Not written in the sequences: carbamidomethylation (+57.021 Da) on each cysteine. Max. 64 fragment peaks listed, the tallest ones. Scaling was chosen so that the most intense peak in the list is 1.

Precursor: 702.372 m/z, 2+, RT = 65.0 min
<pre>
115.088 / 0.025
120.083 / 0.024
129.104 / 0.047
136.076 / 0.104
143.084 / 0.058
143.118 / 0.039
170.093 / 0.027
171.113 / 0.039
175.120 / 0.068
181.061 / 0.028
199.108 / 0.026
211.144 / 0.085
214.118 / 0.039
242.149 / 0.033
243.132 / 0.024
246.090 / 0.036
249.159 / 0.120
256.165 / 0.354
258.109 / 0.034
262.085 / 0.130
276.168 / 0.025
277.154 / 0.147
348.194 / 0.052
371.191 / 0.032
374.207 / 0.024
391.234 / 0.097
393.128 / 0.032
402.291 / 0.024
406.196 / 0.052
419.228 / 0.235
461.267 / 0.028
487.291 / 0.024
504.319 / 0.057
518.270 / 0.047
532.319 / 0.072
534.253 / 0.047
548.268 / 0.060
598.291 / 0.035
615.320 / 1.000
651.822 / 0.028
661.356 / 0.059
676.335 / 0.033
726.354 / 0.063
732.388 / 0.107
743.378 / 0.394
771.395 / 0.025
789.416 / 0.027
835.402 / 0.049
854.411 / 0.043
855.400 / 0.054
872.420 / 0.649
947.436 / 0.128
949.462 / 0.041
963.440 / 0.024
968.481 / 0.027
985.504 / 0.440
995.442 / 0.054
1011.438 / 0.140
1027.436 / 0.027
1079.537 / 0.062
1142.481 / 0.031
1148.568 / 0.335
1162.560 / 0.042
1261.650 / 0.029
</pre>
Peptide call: AAIYLEQPGANTR - very likely
PTMs: none | Chemical formula: C61H98N18O20
Labelled peaks: y6 at 615.32 | y8 at 872.42 | y9 at 985.50 | y7 at 743.38 | b3 at 256.17 | y10 at 1148.57 | b4 at 419.23 | IY internal at 277.15 | IY-CO internal at 249.16 | imm. Y at 136.08 | a4 at 391.23 | y1 at 175.12 | y7-NH3 at 726.35 | b6 at 661.36 | b2 at 143.08 | y8-NH3 at 855.40 | YLE internal at 406.20 | YLEQ internal at 534.25 | y5 at 518.27 | y8-H2O at 854.41 | y6-NH3 at 598.29 | EQ internal at 258.11 | LEQ internal at 371.19 | y11 at 1261.65 | b7 at 789.42 | y9-NH3 at 968.48 | a2 at 115.09 | y2 at 276.17 | b7-H2O at 771.40 | LE internal at 243.13

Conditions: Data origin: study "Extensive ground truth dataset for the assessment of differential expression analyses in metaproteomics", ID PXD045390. The digesting enzyme was trypsin. Fragmentation by HCD; spectra measured on Orbitrap Exploris 480.